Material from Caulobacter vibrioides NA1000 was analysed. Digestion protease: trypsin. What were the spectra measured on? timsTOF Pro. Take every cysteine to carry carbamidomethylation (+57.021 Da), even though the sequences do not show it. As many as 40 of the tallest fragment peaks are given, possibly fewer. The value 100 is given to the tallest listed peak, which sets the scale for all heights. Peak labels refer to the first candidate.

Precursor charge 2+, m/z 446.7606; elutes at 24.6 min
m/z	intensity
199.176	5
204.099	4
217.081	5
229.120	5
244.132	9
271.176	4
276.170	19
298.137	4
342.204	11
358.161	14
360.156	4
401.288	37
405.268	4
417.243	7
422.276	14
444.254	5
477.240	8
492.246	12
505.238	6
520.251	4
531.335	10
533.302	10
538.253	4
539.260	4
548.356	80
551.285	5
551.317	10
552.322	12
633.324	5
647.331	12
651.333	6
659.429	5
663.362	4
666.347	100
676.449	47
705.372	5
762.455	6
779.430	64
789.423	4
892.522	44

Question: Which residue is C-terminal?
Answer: Residue: lysine (K).

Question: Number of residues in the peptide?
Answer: Peptide length = 7 residues.

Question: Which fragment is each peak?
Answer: 342.204 b3, 358.161 internal LDE, 422.276 y3, 533.302 y4-H2O, 551.317 y4, 666.347 y5, 779.430 y6

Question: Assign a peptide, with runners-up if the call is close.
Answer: LLDEFKK (prob. 98%)

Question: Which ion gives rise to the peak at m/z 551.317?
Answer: That peak, m/z 551.317, is y4: the last 4 residues (EFKK), charge 1+.

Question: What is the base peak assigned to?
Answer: m/z 666.347 is labelled y5, which refers to the last 5 residues (DEFKK), charge 1+.